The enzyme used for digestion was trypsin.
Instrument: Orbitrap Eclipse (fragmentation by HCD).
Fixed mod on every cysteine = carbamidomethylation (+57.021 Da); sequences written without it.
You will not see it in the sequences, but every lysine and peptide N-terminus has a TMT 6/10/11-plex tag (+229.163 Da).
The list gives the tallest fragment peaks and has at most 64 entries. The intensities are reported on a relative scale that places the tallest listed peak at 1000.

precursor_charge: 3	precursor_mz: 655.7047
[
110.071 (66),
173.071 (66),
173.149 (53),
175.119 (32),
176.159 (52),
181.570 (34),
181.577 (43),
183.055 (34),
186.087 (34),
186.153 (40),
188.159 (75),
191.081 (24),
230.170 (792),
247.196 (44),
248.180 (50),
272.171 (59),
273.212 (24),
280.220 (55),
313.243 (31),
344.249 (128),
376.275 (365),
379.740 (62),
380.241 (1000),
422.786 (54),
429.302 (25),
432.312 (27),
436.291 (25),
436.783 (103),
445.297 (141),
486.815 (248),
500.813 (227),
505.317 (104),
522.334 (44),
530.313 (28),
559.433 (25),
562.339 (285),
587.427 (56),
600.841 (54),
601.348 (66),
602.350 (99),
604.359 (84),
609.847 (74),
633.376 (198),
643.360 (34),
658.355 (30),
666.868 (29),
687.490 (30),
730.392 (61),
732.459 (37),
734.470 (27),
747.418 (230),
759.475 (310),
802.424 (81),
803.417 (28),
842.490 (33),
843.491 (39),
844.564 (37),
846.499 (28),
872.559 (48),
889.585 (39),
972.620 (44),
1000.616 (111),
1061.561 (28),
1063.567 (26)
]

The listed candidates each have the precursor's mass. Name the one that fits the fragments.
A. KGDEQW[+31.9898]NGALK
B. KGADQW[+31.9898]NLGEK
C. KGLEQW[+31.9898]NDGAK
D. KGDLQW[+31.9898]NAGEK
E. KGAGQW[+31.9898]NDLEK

D, peptide KGDLQW[+31.9898]NAGEK. Ion types: b and y; matched: 4 for A, 4 for B, 2 for C, 14 for D and 3 for E.

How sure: good, 90%
Fragment matches:
| m/z | ion |
|---|---|
| 380.241 | b3++ |
| 230.170 | whole tag |
| 376.275 | y1 |
| 759.475 | b3 |
| 562.339 | y3 |
| 747.418 | y5 |
| 500.813 | b5++ |
| 633.376 | y4 |
| 1000.616 | b5 |
| 505.317 | y2 |
| 436.783 | b4++ |
| 609.847 | b6++ |
| 601.348 | b6-H2O++ isotope |
| 730.392 | y5-NH3 |
| 587.427 | b1 |
| 600.841 | b6-H2O++ |
| 872.559 | b4 |
| 972.620 | a5 |
| 844.564 | a4 |
| 186.087 | int NA |
| 658.355 | b7-NH3++ |
| 666.868 | b7++ |
| 559.433 | a1 |